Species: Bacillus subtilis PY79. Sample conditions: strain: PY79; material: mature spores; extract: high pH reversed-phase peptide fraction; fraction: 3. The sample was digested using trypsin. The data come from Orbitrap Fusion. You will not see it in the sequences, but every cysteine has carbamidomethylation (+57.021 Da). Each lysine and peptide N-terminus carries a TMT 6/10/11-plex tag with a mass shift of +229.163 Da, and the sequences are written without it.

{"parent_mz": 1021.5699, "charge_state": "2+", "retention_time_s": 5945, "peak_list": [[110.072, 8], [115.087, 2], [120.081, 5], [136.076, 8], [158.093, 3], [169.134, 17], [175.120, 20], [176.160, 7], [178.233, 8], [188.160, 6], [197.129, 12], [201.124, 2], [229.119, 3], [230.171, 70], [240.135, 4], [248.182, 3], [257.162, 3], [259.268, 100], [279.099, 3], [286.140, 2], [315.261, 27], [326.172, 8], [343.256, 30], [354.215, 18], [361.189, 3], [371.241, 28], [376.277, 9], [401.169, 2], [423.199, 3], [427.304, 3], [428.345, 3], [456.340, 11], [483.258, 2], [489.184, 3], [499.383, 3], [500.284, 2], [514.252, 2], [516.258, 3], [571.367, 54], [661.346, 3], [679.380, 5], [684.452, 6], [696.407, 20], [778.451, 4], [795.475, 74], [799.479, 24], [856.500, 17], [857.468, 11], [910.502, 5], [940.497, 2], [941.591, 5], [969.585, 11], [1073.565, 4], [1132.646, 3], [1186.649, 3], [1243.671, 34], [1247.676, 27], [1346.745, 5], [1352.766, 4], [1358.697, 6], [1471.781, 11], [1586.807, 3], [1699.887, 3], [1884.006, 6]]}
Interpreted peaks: 175.120: y(1) +R, 371.241: y(3) +PV, 500.284: y(4) +E, 696.407: y(6) +PV, 795.475: y(7) +V, 910.502: y(8) +D, 1073.565: y(9) +Y, 1186.649: y(10) +L, 1243.671: y(11) +G, 1358.697: y(12) +N(deam), 1471.781: y(13) +I, 1586.807: y(14) +D, 1699.887: y(15) +L, 343.256: b(1) +I, 456.340: b(2) +L, 571.367: b(3) +D, 684.452: b(4) +I, 799.479: b(5) +N(deam), 856.500: b(6) +G, 969.585: b(7) +L, 1132.646: b(8) +Y, 1247.676: b(9) +D, 1346.745: b(10) +V, 158.093: y(1)-NH3, 257.162: y(2)-NH3, 354.215: y(3)-NH3, 483.258: y(4)-NH3, 679.380: y(6)-NH3, 778.451: y(7)-NH3, 315.261: a(1), 428.345: a(2), 941.591: a(7), 169.134: int VP-CO, 197.129: int VP, 201.124: int LD-CO, 229.119: int LD, 279.099: int YD, 286.140: int IN(deam)G, 326.172: int PVE, 401.169: int DIN(deam)G, 136.076: Y immonium, 230.171: intact tag
Interpretation: ILDIN(deam)GLYDVPVEPVR
Chance of being right: 0.99
Theoretical neutral mass: 2041.1298 Da
Share of listed intensity explained: 75%
Backbone bonds with an ion: 13 of 15
Organism: Bacillus subtilis
Observed mass: 2041.125 Da
Residues whose order the peaks leave open: P11-V12, P14-V15